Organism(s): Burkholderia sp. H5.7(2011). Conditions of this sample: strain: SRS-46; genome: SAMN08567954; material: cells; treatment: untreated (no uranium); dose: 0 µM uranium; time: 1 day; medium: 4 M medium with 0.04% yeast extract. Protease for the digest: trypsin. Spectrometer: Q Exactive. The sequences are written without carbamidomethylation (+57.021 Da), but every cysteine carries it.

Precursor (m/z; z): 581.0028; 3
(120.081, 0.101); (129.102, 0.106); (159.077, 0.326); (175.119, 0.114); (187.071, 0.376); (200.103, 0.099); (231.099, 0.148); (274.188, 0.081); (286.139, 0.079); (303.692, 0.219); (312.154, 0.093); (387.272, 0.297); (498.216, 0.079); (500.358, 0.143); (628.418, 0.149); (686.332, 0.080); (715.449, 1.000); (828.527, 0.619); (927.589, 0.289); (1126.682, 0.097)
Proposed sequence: DAVTEVAQVLSQLIVR (0.99)
PTMs: none
Molecular formula: C76H133N21O25
Precursor error: +4.8 ppm
Share of listed intensity explained: 88%
Bonds covered: 12 of 15
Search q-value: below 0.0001
Precursor neutral mass: 1739.987 Da
Identified fragments: {"159.077": "a2", "175.119": "y1", "187.071": "b2", "200.103": "AQ internal", "231.099": "TE internal", "274.188": "y2", "286.139": "b3", "387.272": "y3", "498.216": "b5-H2O", "500.358": "y4", "628.418": "y5", "686.332": "b7", "715.449": "y6", "828.527": "y7", "927.589": "y8", "1126.682": "y10"}